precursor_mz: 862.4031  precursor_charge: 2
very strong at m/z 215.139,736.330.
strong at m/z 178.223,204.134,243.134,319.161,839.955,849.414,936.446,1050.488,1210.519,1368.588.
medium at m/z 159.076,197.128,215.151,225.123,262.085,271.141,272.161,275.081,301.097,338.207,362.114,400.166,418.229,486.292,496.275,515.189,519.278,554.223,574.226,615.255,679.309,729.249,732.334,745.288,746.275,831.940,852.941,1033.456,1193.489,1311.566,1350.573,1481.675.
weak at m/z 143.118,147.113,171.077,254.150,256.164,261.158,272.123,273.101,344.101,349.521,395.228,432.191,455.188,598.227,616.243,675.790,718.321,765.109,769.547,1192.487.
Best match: EILGTC(cam)NSIGC(cam)TVDGK (0.99)
Modifications: carbamidomethylation on C6 and carbamidomethylation on C11
Formula: C69H118N20O27S2
Error: -0.0 ppm
Share of listed intensity explained: 76%
Bond coverage: 14 of 15
Interpreted peaks:
- 147.113: y1+
- 204.134: y2+
- 319.161: y3+
- 418.229: y4+
- 519.278: y5+
- 679.309: y6+
- 736.330: y7+
- 849.414: y8+
- 936.446: y9+
- 1050.488: y10+
- 1210.519: y11+
- 1311.566: y12+
- 1368.588: y13+
- 1481.675: y14+
- 243.134: b2+
- 718.321: y7-H2O+
- 1033.456: y10-NH3+
- 1193.489: y11-NH3+
- 1350.573: y13-H2O+
- 675.790: y13-H2O++
- 732.334: y14-H2O++
- 225.123: b2-H2O+
- 338.207: b3-H2O+
- 395.228: b4-H2O+
- 496.275: b5-H2O+
- 215.139: a2+
- 159.076: int GT
- 254.150: int LGT-H2O
- 262.085: int TC(cam)
- 272.123: int VDG
- 272.161: int LGT
- 275.081: int C(cam)N
- 344.101: int C(cam)NS-H2O
- 362.114: int C(cam)NS
- 432.191: int LGTC(cam)

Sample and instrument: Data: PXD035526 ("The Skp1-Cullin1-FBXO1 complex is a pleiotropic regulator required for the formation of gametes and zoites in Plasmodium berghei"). The specimen is from Plasmodium berghei anka.